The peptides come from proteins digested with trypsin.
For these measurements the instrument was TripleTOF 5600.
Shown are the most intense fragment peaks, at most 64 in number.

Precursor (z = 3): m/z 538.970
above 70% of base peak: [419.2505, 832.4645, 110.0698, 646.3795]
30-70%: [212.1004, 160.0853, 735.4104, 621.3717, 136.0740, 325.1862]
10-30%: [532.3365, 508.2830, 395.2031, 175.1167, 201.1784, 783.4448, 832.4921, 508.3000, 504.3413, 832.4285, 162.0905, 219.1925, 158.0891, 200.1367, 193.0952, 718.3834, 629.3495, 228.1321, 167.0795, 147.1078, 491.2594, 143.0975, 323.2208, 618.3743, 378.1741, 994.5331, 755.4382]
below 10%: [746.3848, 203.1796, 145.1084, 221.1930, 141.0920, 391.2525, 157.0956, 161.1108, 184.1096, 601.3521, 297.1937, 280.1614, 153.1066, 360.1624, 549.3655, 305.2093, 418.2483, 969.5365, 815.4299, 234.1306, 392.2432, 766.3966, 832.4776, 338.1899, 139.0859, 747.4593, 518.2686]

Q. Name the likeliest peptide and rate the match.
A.
#1 [+304.2054]-NLNHPNIIGYR	0.99

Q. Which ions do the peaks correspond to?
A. [(110.07, "H immonium"), (136.07, "Y immonium"), (175.12, "y1"), (200.14, "internal LN-CO"), (212.10, "internal PN"), (228.13, "internal LN"), (305.21, "intact tag"), (325.19, "internal PNI"), (378.17, "y3-NH3"), (395.20, "y3"), (419.25, "b1"), (491.26, "y4-NH3"), (504.34, "a2"), (508.28, "y4"), (532.34, "b2"), (621.37, "y5"), (629.35, "b3-NH3"), (646.38, "b3"), (718.38, "y6-NH3"), (735.41, "y6"), (755.44, "a4"), (783.44, "b4"), (815.43, "y7-NH3"), (832.46, "y7"), (969.54, "y8"), (994.53, "b6")]

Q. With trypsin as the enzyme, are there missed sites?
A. Zero missed sites.

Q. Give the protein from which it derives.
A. Lymphokine-activated killer T-cell-originated protein kinase (Pbk, Q9JJ78), residues 90 to 100.